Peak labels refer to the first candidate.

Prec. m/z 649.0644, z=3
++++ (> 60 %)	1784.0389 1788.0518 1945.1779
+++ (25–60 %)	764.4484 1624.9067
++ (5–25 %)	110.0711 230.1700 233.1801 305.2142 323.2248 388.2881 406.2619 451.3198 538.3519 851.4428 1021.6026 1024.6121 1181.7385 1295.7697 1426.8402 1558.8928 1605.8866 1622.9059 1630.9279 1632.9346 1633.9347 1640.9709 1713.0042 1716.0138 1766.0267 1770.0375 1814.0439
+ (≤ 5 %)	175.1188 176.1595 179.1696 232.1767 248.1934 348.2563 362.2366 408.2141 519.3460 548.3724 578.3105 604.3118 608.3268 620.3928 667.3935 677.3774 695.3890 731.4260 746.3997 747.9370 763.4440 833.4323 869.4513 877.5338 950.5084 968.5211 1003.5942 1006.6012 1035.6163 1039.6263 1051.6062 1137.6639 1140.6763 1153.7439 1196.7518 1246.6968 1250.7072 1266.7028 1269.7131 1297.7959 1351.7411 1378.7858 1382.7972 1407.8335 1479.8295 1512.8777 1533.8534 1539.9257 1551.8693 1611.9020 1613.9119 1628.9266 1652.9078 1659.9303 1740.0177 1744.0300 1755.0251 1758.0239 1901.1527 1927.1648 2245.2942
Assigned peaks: 1945.1779 (prec+) | 764.4484 (y4+) | 1181.7385 (b5+) | 305.2142 (intact tag) | 406.2619 (b1+) | 451.3198 (y1+) | 538.3519 (y2+) | 1426.8402 (y7+) | 1407.8335 (b7+) | 1539.9257 (y8+) | 1153.7439 (a5+) | 519.3460 (b2+) | 1196.7518 (y5+) | 667.3935 (y3+) | 747.9370 (b8++) | 731.4260 (b4-H2O+) | 1297.7959 (y6+) | 620.3928 (a3+)
Best candidate: [+304.2071]-TIETK[+304.2071]PESK[+304.2071] (0.90)
Modified residues: a TMTpro tag on the N-terminus, a TMTpro tag on K5 and a TMTpro tag on K9 | Theoretical neutral mass: 1944.1713 Da | Precursor mass error: +0.0 ppm | Bonds covered: 8 of 8 | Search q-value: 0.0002 | Precursor neutral mass: 1944.171 Da

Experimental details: Taxon: Rattus norvegicus. Sample details: material: hippocampus; time: aged (70 weeks old at start); tmt mix: ethanol gavage and water gavage rats; fraction: 17. The protein sample was treated with trypsin for digestion. These spectra were measured on Q Exactive HF.